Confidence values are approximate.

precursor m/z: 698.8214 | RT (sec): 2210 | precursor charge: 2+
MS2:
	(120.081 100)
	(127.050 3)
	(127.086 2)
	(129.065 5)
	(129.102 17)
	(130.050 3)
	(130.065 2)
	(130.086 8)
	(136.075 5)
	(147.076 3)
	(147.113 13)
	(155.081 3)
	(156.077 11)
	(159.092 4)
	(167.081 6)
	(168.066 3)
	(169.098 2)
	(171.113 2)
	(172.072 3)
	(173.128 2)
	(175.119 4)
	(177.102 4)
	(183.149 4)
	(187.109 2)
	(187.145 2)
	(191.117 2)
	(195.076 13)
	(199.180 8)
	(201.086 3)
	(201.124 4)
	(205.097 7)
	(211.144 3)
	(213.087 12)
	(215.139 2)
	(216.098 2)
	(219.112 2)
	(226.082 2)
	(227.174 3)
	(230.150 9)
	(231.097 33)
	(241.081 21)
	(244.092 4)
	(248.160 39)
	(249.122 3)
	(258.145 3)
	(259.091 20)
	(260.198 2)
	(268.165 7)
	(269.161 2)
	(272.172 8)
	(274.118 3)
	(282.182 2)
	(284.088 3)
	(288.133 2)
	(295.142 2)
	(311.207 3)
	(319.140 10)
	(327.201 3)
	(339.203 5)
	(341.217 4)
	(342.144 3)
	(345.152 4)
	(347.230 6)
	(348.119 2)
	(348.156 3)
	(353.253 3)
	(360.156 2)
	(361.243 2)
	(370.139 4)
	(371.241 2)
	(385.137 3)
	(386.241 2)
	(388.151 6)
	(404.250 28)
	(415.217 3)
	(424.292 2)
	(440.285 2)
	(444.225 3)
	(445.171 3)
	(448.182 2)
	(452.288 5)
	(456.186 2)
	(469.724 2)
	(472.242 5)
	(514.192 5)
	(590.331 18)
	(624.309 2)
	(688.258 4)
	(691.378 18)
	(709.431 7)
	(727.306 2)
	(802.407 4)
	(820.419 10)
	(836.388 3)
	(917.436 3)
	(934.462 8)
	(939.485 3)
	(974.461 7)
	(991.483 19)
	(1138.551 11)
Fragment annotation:
147.113 y1
248.160 y2
347.230 y3
404.250 y4
590.331 y5
691.378 y6
820.419 y7
934.462 y8
991.483 y9
1138.551 y10
259.091 b2
129.102 y1-H2O
130.086 y1-NH3
230.150 y2-H2O
386.241 y4-H2O
802.407 y7-H2O
917.436 y8-NH3
974.461 y9-NH3
241.081 b2-H2O
388.151 b3-H2O
445.171 b4-H2O
688.258 b6-H2O
231.097 a2
172.072 GN internal
173.128 VT-CO internal
177.102 FG-CO internal
201.124 VT internal
205.097 FG internal
216.098 NE-CO internal
226.082 NE-H2O internal
244.092 NE internal
258.145 GVT internal
288.133 TW internal
319.140 FGN internal
345.152 TWG internal
444.225 TWGV internal
448.182 EFGN internal
120.081 imm F
159.092 imm W
Sequence: EEFGNETWGVTK (confidence 99%)
Error: -1.7 ppm
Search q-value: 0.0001
Neutral mass: 1395.628 Da
Specificity: one end was not made by the enzyme

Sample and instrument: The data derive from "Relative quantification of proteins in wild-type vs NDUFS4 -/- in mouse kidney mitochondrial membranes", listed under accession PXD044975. Derived from Mus musculus. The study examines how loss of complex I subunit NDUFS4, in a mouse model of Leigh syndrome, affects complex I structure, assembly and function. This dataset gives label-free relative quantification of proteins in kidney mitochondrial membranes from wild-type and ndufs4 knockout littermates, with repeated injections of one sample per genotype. Sample conditions: material: kidney mitochondrial membranes; genotype: Ndufs4 knockout (-/-); health: Leigh syndrome model; time: age 4-5 weeks. Digestion protease: trypsin. The instrument in this experiment was Q Exactive HF; ions were fragmented by HCD.